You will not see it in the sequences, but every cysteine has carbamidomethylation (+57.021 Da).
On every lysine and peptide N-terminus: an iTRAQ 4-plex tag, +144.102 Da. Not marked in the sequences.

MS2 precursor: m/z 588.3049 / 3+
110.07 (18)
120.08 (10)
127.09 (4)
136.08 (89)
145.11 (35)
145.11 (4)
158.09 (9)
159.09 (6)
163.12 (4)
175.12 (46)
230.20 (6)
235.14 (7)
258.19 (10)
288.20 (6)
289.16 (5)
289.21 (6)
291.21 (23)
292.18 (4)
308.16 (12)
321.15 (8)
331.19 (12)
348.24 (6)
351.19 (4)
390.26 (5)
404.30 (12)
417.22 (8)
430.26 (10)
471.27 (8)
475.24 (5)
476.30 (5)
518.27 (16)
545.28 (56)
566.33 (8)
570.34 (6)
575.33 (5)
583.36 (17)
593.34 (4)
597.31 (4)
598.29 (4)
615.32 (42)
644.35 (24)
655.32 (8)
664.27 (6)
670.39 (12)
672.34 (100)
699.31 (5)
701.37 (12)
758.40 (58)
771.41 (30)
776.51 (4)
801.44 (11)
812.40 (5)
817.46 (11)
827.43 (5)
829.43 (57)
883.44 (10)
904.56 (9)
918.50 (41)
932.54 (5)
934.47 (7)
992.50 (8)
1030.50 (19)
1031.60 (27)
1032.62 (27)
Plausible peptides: {"WVDVGGAYVGPTQNR": 0.99}
Mods: only the fixed ones
Calculated mass: 1761.8920 Da
Precursor mass error: +0.5 ppm
Bonds covered: 14 of 14
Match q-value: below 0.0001
Protein match: Amine oxidase [flavin-containing] A (Maoa, Q64133)
Location: 62-76
Species: Mus musculus
Fragment ions:
110.07 (18) n/a
120.08 (10) n/a
127.09 (4) n/a
136.08 (89) imm Y
145.11 (35) cleaved tag
145.11 (4) n/a
158.09 (9) y1-NH3
159.09 (6) imm W
163.12 (4) n/a
175.12 (46) y1
230.20 (6) n/a
235.14 (7) n/a
258.19 (10) n/a
288.20 (6) n/a
289.16 (5) y2
289.21 (6) n/a
291.21 (23) n/a
292.18 (4) n/a
308.16 (12) y5(2+)
321.15 (8) n/a
331.19 (12) b1
348.24 (6) n/a
351.19 (4) n/a
390.26 (5) n/a
404.30 (12) n/a
417.22 (8) y3
430.26 (10) b2
471.27 (8) n/a
475.24 (5) n/a
476.30 (5) n/a
518.27 (16) y4
545.28 (56) b3
566.33 (8) n/a
570.34 (6) n/a
575.33 (5) n/a
583.36 (17) n/a
593.34 (4) n/a
597.31 (4) y5-H2O
598.29 (4) y5-NH3
615.32 (42) y5
644.35 (24) b4
655.32 (8) y6-NH3
664.27 (6) n/a
670.39 (12) n/a
672.34 (100) y6
699.31 (5) n/a
701.37 (12) b5
758.40 (58) b6
771.41 (30) y7
776.51 (4) n/a
801.44 (11) a7
812.40 (5) n/a
817.46 (11) n/a
827.43 (5) n/a
829.43 (57) b7
883.44 (10) n/a
904.56 (9) n/a
918.50 (41) n/a
932.54 (5) n/a
934.47 (7) y8
992.50 (8) b8
1030.50 (19) n/a
1031.60 (27) n/a
1032.62 (27) n/a

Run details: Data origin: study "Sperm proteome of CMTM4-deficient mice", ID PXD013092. In terms of species, the sample is from Mus musculus. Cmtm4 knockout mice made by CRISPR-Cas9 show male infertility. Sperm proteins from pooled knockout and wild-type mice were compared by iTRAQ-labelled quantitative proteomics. The sample: material: sperm; itraq mix: Cmtm4 knockout and wild type. Proteins were cut into peptides with trypsin. Note that the instrument was Q Exactive.